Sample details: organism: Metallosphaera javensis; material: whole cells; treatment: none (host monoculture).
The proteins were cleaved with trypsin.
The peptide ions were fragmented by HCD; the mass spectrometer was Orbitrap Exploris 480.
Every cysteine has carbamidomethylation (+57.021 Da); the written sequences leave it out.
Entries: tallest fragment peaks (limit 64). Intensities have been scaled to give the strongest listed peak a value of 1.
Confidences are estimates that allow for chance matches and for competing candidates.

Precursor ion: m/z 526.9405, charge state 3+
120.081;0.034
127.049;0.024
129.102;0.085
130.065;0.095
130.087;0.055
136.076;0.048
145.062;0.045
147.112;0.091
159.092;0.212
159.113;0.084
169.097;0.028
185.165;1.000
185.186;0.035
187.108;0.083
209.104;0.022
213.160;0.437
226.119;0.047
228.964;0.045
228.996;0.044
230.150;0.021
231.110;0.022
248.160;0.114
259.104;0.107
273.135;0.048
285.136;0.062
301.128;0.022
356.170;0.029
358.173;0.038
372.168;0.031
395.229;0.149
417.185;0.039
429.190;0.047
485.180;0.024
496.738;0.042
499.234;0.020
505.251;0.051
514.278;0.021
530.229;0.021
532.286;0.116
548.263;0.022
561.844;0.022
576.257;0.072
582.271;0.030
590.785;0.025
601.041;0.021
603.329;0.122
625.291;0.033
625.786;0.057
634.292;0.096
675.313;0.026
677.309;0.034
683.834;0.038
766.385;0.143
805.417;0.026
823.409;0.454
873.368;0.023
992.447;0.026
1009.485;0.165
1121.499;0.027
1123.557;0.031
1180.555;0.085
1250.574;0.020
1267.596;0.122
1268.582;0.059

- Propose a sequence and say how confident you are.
  VLVSGNWGYAHFTK
Reliability: almost certain

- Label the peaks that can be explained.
  120.081 (imm(F)), 127.049 (internal SG-H2O), 129.102 (y1-H2O), 130.087 (y1-NH3), 136.076 (imm(Y)), 145.062 (internal SG), 147.112 (y1), 159.092 (imm(W)), 159.113 (internal VS-CO), 169.097 (internal VS-H2O), 185.165 (a2), 187.108 (internal VS), 209.104 (internal AH), 213.160 (b2), 230.150 (y2-H2O), 248.160 (y2), 259.104 (internal SGN), 273.135 (internal NW-CO), 285.136 (internal HF), 301.128 (internal NW), 356.170 (internal AHF), 358.173 (internal VSGN), 372.168 (internal YAH), 395.229 (y3), 429.190 (internal GYAH), 496.738 (y8-NH3++), 505.251 (y8++), 514.278 (y4-H2O), 532.286 (y4), 582.271 (y10-NH3++), 590.785 (y10++), 603.329 (y5), 625.291 (y11-H2O++), 625.786 (y11-NH3++), 634.292 (y11++), 675.313 (y12-NH3++), 683.834 (y12++), 766.385 (y6), 823.409 (y7), 992.447 (y8-NH3), 1009.485 (y8), 1180.555 (y10), 1250.574 (y11-NH3), 1267.596 (y11)

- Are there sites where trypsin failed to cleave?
  No, none.